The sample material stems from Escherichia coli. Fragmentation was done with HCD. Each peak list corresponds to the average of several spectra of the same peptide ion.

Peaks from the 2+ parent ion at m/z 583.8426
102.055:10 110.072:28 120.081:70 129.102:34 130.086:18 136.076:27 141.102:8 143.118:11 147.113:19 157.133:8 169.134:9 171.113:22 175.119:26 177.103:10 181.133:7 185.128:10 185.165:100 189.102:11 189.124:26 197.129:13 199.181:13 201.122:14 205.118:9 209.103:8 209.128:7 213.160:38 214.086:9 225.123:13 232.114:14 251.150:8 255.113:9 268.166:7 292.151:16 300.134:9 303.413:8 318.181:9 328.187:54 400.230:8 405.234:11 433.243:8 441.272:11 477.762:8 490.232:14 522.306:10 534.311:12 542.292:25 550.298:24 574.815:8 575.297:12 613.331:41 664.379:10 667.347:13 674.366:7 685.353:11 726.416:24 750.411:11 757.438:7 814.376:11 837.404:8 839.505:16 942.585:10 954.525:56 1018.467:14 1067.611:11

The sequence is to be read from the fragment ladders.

The 2+ precursor ion, m/z 583.8426, has neutral mass 1165.671 Da.

y series | from C-terminus | start H2O + H+ (19.018):
y? 205.118: +186.100 = possibly S + V
y? 292.151: +87.033 = S
y? 405.234: +113.083 = L/I
y? 542.292: +137.058 = H
y? 613.331: +71.039 = A
y? 726.416: +113.085 = L/I
y? 839.505: +113.089 = L/I
y? 954.525: +115.020 = D
y? 1067.611: +113.086 = L/I
Interval from the last y ion to the full peptide (MH+): 99.07 = V

From a start of one proton (1.007), the b ions read from the N-terminal end:
b2 213.160: +212.153 = possibly L/I + V
b3 328.187: +115.027 = D
b4 441.272: +113.085 = L/I

From these steps alone: VLDLLAHLS{186.100}. L = Leu or Ile.

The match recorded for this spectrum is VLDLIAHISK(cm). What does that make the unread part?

Gap 186.100 -> K(cm) (186.100)
Its calculated mass is 1165.671 Da, and the precursor gives 1165.671.

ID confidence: 99%
Assignments:
a2 185.165
y8 954.525
b3 328.187
y5 613.331
b2 213.160
imm(H) 110.072
y4 542.292
y6 726.416
y7 839.505
y2 292.151
internal-IS 201.122
y9++ 534.311
y3 405.234
b4 441.272
y9 1067.611
internal-IA 185.128
y1 205.118
internal-AH 209.103
internal-IA-CO 157.133
y8++ 477.762
internal-HI 251.150